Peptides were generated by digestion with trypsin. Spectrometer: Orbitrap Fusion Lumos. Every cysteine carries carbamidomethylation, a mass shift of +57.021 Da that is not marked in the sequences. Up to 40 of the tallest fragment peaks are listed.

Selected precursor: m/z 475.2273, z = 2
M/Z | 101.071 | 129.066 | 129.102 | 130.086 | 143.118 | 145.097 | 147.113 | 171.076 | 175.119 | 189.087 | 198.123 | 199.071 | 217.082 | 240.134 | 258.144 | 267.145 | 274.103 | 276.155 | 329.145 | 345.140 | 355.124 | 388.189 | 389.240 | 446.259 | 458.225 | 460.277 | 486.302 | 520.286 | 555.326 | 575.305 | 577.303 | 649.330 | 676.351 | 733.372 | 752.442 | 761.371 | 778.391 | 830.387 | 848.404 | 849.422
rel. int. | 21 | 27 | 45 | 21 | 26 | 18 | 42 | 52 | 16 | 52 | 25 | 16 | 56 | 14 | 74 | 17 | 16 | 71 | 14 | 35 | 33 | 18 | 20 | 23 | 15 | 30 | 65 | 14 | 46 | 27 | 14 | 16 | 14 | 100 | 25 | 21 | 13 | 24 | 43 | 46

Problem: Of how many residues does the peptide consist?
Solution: 9 amino acid residues.

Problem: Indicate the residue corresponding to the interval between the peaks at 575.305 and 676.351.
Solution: The gap amounts to 101.046; the matching residue is threonine (T) at residue mass 101.048.

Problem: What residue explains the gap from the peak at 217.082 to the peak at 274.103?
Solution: A difference of 57.021 is observed; it matches glycine (G), residue mass 57.021.

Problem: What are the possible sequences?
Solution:
1. TDGTDAIEK 99%

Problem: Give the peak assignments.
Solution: y7 733.372, y2-H2O 258.144, y2 276.155, b2 217.082, a2 189.087, y1-H2O 129.102, y8 848.404, y1 147.113, internal-GTDA 345.140, y4 460.277, y5 575.305, y8-H2O 830.387, y1-NH3 130.086, y3 389.240, b3 274.103, b2-H2O 199.071, y6 676.351

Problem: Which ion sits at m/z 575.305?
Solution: m/z 575.305: y5, the last 5 residues (DAIEK), charge 1+.